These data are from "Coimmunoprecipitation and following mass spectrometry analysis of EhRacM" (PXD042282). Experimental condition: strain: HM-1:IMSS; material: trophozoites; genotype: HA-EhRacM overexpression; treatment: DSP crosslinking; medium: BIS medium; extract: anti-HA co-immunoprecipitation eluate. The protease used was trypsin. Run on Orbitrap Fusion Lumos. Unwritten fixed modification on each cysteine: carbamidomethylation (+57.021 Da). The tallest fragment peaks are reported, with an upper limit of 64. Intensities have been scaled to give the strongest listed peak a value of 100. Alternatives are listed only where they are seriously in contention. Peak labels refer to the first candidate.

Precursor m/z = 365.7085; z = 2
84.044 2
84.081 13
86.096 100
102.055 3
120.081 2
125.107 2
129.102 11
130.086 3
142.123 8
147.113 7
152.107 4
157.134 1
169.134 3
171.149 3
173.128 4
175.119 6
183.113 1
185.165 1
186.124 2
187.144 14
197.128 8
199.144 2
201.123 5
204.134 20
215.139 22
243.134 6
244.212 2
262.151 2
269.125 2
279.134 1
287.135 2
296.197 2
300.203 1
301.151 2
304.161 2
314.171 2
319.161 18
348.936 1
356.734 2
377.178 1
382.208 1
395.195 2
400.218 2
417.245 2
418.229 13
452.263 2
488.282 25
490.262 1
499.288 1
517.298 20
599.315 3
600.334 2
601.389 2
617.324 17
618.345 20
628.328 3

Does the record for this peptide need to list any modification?
Nope.

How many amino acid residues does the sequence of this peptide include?
7 residues in total.

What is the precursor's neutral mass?
(m/z − 1.00728) × 2 = 729.402 Da.

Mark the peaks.
immonium L/I 86.096, y5 488.282, a2 215.139, y2 204.134, y6 617.324, immonium K-17 84.081, y1-18 129.102, y1 147.113, b2 243.134, immonium E 102.055, y6-18 599.315, y1-17 130.086, y2-18 186.124, immonium E-18 84.044

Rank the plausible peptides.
{"LENGIGK": 0.85}

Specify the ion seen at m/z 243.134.
That's b2 at m/z 243.134, in other words the first 2 residues (LE), charge 1+.